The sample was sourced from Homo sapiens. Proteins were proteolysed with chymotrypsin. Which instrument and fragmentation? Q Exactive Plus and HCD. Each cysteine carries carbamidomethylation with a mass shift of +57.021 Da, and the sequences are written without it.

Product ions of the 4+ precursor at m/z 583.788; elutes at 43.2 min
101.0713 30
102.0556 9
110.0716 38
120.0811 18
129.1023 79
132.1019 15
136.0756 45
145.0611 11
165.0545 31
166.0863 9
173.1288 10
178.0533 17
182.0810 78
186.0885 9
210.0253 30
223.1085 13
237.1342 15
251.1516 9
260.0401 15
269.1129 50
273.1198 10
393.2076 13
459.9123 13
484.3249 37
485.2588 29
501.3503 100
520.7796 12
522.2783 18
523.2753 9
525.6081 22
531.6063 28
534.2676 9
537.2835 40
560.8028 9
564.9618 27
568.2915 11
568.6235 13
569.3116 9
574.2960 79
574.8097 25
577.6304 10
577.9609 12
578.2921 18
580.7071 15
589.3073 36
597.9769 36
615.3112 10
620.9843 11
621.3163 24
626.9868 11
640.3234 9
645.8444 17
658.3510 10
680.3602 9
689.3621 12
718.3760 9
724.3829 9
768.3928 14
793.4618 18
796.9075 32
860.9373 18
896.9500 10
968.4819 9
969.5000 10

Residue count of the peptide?
21 residues long.

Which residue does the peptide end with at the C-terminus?
Y, that is, tyrosine.

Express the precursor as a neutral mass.
2331.123 Da, i.e. (m/z − 1.00728) × 4.

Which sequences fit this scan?
RRLLEGEDAHLSSQQASGQSY [firm, 99%]

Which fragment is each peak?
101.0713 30 Imm-Q
102.0556 9 Imm-E
110.0716 38 Imm-H
120.0811 18 unknown
129.1023 79 unknown
132.1019 15 unknown
136.0756 45 Imm-Y
145.0611 11 SG internal
165.0545 31 unknown
166.0863 9 unknown
173.1288 10 unknown
178.0533 17 unknown
182.0810 78 y1
186.0885 9 GQ internal
210.0253 30 unknown
223.1085 13 unknown
237.1342 15 unknown
251.1516 9 HL internal
260.0401 15 unknown
269.1129 50 y2
273.1198 10 SGQ internal
393.2076 13 b10^3
459.9123 13 b12^3
484.3249 37 unknown
485.2588 29 b8^2
501.3503 100 unknown
520.7796 12 b9^2
522.2783 18 unknown
523.2753 9 unknown
525.6081 22 unknown
531.6063 28 b14^3
534.2676 9 unknown
537.2835 40 unknown
560.8028 9 unknown
564.9618 27 unknown
568.2915 11 unknown
568.6235 13 unknown
569.3116 9 unknown
574.2960 79 b15^3
574.8097 25 unknown
577.6304 10 unknown
577.9609 12 unknown
578.2921 18 unknown
580.7071 15 unknown
589.3073 36 b10^2
597.9769 36 b16^3
615.3112 10 unknown
620.9843 11 unknown
621.3163 24 unknown
626.9868 11 b17^3
640.3234 9 unknown
645.8444 17 b11^2
658.3510 10 unknown
680.3602 9 b12-H2O^2
689.3621 12 b12^2
718.3760 9 unknown
724.3829 9 unknown
768.3928 14 unknown
793.4618 18 unknown
796.9075 32 b14^2
860.9373 18 b15^2
896.9500 10 unknown
968.4819 9 b18^2
969.5000 10 b8